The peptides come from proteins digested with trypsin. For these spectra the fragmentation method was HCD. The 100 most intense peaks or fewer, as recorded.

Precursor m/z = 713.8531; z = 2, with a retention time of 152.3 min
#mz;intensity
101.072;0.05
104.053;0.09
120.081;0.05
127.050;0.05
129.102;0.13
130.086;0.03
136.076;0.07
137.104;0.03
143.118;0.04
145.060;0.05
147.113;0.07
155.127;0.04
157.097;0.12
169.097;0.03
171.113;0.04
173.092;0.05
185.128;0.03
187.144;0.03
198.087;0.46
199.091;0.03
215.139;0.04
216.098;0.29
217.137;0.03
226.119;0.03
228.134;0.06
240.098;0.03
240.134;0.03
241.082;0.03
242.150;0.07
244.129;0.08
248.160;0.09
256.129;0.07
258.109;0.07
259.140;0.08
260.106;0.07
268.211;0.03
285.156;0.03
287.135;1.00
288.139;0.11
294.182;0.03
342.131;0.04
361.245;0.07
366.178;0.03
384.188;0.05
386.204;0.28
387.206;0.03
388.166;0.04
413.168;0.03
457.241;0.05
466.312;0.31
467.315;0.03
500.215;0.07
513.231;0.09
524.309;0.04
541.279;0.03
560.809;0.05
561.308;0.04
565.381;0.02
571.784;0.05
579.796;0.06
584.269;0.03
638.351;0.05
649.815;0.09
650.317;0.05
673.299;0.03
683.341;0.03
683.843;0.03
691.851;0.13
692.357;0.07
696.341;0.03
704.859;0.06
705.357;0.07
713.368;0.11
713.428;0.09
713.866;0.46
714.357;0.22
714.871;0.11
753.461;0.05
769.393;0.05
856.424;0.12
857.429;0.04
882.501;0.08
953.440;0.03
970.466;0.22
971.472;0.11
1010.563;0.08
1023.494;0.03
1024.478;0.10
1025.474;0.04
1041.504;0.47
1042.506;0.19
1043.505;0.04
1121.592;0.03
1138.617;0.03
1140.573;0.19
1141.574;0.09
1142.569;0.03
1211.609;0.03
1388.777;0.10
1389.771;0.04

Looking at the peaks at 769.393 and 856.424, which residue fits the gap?
Subtraction gives 87.031, which matches the residue mass of serine (S) (87.032).

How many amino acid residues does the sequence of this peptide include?
A total of 13 residues.

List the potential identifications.
[Carbamyl]-TAAVANSMNYLTK
Assignment confidence: 99%

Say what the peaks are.
* 287.135 = b3
* 1041.504 = y9
* 198.087 = b2-18
* 216.098 = b2
* 386.204 = b4
* 970.466 = y8
* 1042.506 = y9 13C
* 1140.573 = y10
* 129.102 = y1-18
* 856.424 = y7
* 971.472 = y8 13C
* 288.139 = b3 13C
* 1024.478 = y9-17
* 104.053 = immonium M
* 248.160 = y2
* 1141.574 = y10 13C
* 259.140 = a3
* 136.076 = immonium Y
* 361.245 = y3
* 242.150 = internal AAV
* 147.113 = y1
* 145.060 = b1
* 769.393 = y6
* 638.351 = y5
* 457.241 = b5
* 171.113 = internal AV
* 1043.505 = y9 13C2
* 524.309 = y4
* 143.118 = internal AV-28
* 1025.474 = y9-17 13C
* 857.429 = y7 13C
* 215.139 = internal LT
* 1023.494 = y9-18
* 387.206 = b4 13C
* 953.440 = y8-17
* 1142.569 = y10 13C2
* 130.086 = y1-17
* 199.091 = b2-18 13C
* 1211.609 = y11
* 285.156 = internal VAN
* 187.144 = internal LT-28

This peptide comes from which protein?
UDP-glucose:glycoprotein glucosyltransferase 1 (UGGT1, Q9NYU2), residues 732 to 744.

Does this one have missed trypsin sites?
It has none.

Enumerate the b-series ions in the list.
b1, b2, b3, b4 and b5.

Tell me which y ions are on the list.
y1, y2, y3, y4, y5, y6, y7, y8, y9, y10 and y11.